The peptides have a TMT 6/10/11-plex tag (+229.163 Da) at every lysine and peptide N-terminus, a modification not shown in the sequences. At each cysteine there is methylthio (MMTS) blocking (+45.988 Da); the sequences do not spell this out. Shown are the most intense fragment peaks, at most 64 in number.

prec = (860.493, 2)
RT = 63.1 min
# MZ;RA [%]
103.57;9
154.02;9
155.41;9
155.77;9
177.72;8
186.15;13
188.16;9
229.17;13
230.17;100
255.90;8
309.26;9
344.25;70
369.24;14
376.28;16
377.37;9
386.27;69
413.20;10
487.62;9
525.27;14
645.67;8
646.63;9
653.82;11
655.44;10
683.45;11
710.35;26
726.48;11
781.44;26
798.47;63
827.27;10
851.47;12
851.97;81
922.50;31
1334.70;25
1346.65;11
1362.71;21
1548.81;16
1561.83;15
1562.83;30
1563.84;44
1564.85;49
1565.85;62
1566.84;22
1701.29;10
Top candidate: RPSLDVIGQCK 0.90
Modifications: only the fixed ones | Cleavages seen: 6 of 10 | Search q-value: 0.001 | Source protein: Histidine-rich glycoprotein (HRG, Q28640) | Position in protein: 86-96
Peak labels:
230.17,whole tag
851.97,precursor-NH3++
386.27,b1
798.47,b5
922.50,y6
710.35,y4
781.44,b5-NH3
1334.70,y10
376.28,y1
525.27,y2
683.45,b4
655.44,a4
413.20,int(PSLD)

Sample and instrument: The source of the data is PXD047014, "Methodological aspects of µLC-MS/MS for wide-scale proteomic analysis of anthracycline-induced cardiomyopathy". The biological material was derived from Oryctolagus cuniculus. Experimental condition: strain: New Zealand White; material: left ventricular myocardium; tmt channels: daunorubicin-treated and saline control, 3 animals each. The digestion used trypsin. Instrument: Q Exactive; fragmentation: HCD.